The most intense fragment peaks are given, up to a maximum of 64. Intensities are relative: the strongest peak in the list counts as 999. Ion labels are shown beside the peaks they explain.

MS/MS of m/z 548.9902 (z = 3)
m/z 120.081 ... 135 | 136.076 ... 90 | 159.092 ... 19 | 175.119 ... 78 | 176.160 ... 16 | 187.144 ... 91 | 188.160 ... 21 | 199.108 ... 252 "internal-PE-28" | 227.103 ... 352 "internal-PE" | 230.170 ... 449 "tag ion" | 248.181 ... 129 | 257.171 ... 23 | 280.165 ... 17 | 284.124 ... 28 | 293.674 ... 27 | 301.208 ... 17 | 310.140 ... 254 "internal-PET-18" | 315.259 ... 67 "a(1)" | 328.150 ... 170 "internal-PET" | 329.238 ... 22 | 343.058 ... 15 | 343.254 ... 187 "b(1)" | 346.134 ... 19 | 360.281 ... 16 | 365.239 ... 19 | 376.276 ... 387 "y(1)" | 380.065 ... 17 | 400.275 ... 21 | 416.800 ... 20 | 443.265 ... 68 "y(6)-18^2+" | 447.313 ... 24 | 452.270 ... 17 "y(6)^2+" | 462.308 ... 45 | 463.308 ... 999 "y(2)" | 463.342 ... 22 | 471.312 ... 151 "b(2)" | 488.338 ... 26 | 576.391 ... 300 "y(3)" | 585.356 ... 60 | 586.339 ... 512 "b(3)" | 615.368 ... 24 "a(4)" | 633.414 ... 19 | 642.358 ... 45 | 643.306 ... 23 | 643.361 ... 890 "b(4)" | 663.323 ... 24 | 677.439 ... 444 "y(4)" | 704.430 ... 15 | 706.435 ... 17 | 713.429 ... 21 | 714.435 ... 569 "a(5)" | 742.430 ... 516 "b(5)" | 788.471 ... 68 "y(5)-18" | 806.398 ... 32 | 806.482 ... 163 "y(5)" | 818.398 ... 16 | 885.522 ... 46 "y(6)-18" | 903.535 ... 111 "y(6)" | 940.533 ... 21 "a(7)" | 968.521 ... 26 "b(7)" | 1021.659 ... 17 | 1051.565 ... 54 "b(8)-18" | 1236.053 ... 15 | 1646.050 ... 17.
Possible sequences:
#1 [TMT6plex]-LQDGVPETISK[TMT6plex] | 99%
Mods: a TMT 6/10/11-plex tag on the N-terminus and a TMT 6/10/11-plex tag on K11
Monoisotopic mass: 1643.9500 Da
Share of listed intensity explained: 85%
Cleavages seen: 10 of 10
Precursor neutral mass: 1643.949 Da
Residues whose order the peaks leave open: none

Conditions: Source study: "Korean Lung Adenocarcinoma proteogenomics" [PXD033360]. Species: Homo sapiens. Experimental condition: material: lung tissue; clinical group: never-smoker lung adenocarcinoma without EGFR or ALK alteration; extract: tryptic peptides, high-pH reversed-phase fraction, global proteome; fraction: 14. Digestion of the proteins employed trypsin. Instrument: Q Exactive, HCD.